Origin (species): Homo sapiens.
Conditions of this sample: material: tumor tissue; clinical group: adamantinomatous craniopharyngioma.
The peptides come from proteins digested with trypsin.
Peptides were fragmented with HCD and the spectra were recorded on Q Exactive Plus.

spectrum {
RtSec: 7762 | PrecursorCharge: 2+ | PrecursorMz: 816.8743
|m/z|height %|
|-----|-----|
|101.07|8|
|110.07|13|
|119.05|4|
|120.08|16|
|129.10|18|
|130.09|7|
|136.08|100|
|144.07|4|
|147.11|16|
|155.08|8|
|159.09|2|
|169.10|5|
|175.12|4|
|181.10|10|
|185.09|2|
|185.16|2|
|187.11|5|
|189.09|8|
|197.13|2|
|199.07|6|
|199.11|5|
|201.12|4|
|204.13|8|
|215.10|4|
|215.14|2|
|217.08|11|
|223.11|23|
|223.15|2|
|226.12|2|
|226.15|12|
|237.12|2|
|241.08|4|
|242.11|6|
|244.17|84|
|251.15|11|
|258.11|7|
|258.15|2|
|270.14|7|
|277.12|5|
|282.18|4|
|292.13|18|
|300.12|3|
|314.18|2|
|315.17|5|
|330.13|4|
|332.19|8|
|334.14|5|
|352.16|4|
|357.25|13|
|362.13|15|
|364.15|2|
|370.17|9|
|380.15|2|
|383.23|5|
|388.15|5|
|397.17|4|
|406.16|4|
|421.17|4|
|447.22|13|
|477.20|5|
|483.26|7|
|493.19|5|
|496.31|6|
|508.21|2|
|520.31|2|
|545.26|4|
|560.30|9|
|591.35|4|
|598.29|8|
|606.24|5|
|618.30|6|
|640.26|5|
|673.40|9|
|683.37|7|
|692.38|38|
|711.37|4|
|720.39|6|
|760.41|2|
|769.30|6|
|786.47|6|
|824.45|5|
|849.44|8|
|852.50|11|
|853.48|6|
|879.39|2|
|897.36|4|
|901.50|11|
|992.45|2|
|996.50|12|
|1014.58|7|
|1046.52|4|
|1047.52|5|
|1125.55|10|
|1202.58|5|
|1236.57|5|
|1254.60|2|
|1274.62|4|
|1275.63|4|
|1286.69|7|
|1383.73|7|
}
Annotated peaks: 147.11 [y1 +K] | 244.17 [y2 +P] | 357.25 [y3 +I] | 520.31 [y4 +Y] | 591.35 [y5 +A] | 720.39 [y6 +E] | 849.44 [y7 +E] | 996.50 [y8 +F] | 1125.55 [y9 +E] | 217.08 [b2 +DT] | 380.15 [b3 +Y] | 508.21 [b4 +Q] | 129.10 [y1-H2O] | 130.09 [y1-NH3] | 226.15 [y2-H2O] | 1236.57 [y10-NH3] | 618.30 [y10-H2O++] | 199.07 [b2-H2O] | 362.13 [b3-H2O] | 189.09 [a2] | 330.13 [EEA internal] | 364.15 [EAY internal] | 388.15 [EFE-H2O internal] | 406.16 [EFE internal] | 421.17 [YQE internal] | 477.20 [FEEA internal] | 493.19 [EEAY internal] | 101.07 [Imm-Q] | 120.08 [Imm-F] | 136.08 [Imm-Y]
Possible identities:
1. DTYQEFEEAYIPK (confidence 99%)
Modifications: none
Bonds covered: 11 of 12
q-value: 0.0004
Protein's organism: Homo sapiens